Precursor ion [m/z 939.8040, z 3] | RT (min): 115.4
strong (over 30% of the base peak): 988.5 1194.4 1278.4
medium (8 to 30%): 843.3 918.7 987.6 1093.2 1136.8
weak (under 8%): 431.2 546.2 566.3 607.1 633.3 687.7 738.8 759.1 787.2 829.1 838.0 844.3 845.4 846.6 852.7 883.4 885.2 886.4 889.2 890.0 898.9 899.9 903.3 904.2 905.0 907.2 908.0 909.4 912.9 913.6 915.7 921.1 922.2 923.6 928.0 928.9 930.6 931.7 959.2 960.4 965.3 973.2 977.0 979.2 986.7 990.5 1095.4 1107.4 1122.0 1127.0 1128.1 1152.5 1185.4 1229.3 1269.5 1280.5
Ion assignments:
- y4, 431.2
- y5, 546.2
- y6, 633.3
- y8, 843.3
- y13++, 759.1
- y15++, 838.0
- b6, 846.6
- b16++, 988.5
- b18++, 1093.2
- b19++, 1136.8
- b20++, 1194.4
- b22++, 1278.4
- y8 isotope, 844.3
ID: (+229.16)-ENGSDNLPSSAGSGDK(+229.16)PLSDPAPF
Confidence: 90%
Chemical formula: C115[13C]8H191N29[15N]2O44 | Theoretical neutral mass: 2816.3870 Da | Precursor mass error: +1.1 ppm | Intensity explained: 63% | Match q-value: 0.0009 | Protein match: Tumor protein D54 (TPD52L2, O43399) | Protein positions: 183-206 | Protein's organism: Homo sapiens | Neutral mass: 2816.390 Da | Residues the ladder does not order: E1-N6, L7-S9, S10-A11, G12-K16, P17-L18, P21-A22, P23-F24

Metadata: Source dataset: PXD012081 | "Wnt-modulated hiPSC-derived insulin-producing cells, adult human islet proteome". Sample species: Homo sapiens. Experimental condition: run type: fraction series; material: hiPSC-derived pancreatic endocrine cells and adult pancreatic islets (mixed in TMT pool); extract: basic pH reversed-phase peptide fraction. The enzyme used for digestion was trypsin. The instrument was Orbitrap Fusion, and the fragmentation method was CID. Fragments were measured at unit resolution, so match them within 0.5 m/z.